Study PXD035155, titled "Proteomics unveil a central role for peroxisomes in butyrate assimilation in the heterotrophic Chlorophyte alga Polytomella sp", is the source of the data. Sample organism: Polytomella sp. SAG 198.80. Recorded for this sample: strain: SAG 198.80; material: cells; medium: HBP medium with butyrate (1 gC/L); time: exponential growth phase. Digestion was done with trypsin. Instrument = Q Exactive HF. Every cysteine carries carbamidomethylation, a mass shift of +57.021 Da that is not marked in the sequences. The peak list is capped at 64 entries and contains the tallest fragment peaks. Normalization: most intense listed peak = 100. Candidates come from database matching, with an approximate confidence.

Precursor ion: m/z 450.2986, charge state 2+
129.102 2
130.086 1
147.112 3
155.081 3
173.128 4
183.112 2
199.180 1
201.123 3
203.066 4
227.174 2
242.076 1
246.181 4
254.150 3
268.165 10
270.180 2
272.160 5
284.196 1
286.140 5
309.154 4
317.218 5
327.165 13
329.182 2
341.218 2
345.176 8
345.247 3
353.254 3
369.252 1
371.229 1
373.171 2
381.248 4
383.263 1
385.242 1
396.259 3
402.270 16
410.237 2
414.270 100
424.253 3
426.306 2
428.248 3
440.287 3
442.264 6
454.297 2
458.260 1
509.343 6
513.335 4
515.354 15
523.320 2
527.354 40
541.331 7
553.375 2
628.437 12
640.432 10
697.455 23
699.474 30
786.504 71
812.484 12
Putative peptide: ISALIGVVK
Reliability: 99%
Chemical formula: C42H78N10O11
Theoretical neutral mass: 898.5852 Da
Share of listed intensity explained: 37%
Bonds covered: 8 of 8
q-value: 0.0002
Order not shown by the fragments: none
Ions assigned: 786.50 -> y8, 699.47 -> y7, 402.27 -> y4, 515.35 -> y5, 628.44 -> y6, 272.16 -> b3, 173.13 -> a2, 246.18 -> y2, 147.11 -> y1, 254.15 -> b3-H2O, 201.12 -> b2, 345.25 -> y3, 183.11 -> b2-H2O, 270.18 -> int. IGV, 129.10 -> y1-H2O, 383.26 -> int. LIGV, 130.09 -> y1-NH3, 284.20 -> int. LIG, 385.24 -> b4